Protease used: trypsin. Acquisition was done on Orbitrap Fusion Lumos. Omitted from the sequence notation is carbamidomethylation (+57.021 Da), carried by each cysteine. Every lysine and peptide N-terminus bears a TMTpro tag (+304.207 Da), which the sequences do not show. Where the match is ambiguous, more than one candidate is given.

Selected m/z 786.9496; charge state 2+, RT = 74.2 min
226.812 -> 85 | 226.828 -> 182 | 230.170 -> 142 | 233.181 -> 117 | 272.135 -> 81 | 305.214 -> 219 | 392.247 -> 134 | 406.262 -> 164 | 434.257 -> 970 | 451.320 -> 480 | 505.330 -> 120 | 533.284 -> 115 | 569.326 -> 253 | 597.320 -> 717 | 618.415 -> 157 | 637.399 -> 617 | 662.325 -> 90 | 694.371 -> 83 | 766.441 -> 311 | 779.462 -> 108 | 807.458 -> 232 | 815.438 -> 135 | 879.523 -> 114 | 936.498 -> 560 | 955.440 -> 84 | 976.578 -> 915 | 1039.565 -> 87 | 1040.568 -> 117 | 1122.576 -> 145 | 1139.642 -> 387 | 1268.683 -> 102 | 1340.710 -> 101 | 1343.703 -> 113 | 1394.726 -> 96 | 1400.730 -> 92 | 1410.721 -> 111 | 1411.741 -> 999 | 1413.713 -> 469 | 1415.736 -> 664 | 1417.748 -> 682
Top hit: EYPLEWK
Reliability: firm, 99%
Alternative assignments: none in contention
Modifications: only the fixed ones; Molecular formula: C63[13C]14H115N11[15N]4O19; Error: +0.1 ppm; Intensity explained: 55%; Backbone bonds with an ion: 6 of 6; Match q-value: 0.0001; Neutral mass: 1571.885 Da
Fragment assignments:
  305.214 intact tag
  406.262 a_1+
  434.257 b_1+
  451.320 y_1+
  569.326 a_2+
  597.320 b_2+
  637.399 y_2+
  694.371 b_3+
  766.441 y_3+
  779.462 a_4+
  807.458 b_4+
  879.523 y_4+
  936.498 b_5+
  976.578 y_5+
  1122.576 b_6+
  1139.642 y_6+
Likely co-fragmented peptide: SIIYEEMLNR, 2+, precursor 786.42. Ions: b_2+ 505.330, y_4+ 533.284, b_3+ 618.415, y_5+ 662.325, b_6+ 1039.565